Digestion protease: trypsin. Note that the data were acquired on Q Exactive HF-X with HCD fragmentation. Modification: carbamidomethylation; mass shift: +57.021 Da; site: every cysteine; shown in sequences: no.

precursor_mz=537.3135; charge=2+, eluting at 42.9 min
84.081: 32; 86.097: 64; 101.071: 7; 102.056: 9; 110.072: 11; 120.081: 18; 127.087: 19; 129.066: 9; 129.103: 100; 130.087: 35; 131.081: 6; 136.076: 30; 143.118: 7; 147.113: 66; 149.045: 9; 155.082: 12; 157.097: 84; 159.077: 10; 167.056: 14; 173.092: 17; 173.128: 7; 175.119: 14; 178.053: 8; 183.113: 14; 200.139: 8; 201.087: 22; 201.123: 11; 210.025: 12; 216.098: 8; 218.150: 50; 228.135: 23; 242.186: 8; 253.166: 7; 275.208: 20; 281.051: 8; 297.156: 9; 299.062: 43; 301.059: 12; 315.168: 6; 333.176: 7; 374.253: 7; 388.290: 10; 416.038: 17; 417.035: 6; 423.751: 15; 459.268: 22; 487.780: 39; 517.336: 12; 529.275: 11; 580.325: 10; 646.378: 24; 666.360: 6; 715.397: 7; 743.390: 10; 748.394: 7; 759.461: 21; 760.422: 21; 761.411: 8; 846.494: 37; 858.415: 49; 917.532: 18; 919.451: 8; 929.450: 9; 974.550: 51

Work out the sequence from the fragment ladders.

Neutral mass 1072.612 Da (precursor m/z 537.3135, 2+).

y fragments, read from the C-terminus, starting with one water and one proton (19.018):
y1 147.113: +128.095 = K
y2 275.208: +128.095 = K
y3 388.290: +113.082 = L/I
y4 517.336: +129.046 = E
y5 646.378: +129.042 = E
y6 759.461: +113.083 = L/I
y7 846.494: +87.033 = S
y8 917.532: +71.038 = A
y9 974.550: +57.018 = G
Subtracting the last y ion from MH+: 99.07 = V

From a start of one proton (1.007), the b ions read from the N-terminal end:
b? 157.097: +156.090 = a gap (could be R, or G + V, in either order)
b? 228.135: +71.038 = A
b? 315.168: +87.033 = S

Peptide matched to the spectrum: VGASLEEIKK, computed mass 1072.613 Da. The ladders do not distinguish L from I.

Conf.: 0.99
Ion assignments: 84.08 imm. K-NH3, 86.10 imm. L/I, 101.07 int GA-CO, 102.06 imm. E, 129.07 int GA, 129.10 a2, 130.09 y1-NH3, 131.08 int AS-CO, 147.11 y1, 157.10 b2, 159.08 int AS, 173.13 int SL-CO, 183.11 int SL-H2O, 200.14 a3, 201.12 int SL, 216.10 int GAS, 228.14 b3, 242.19 int IK, 275.21 y2, 297.16 b4-H2O, 315.17 b4, 388.29 y3, 423.75 y7^2, 459.27 y8^2, 487.78 y9^2, 517.34 y4, 646.38 y5, 759.46 y6, 846.49 y7, 917.53 y8, 974.55 y9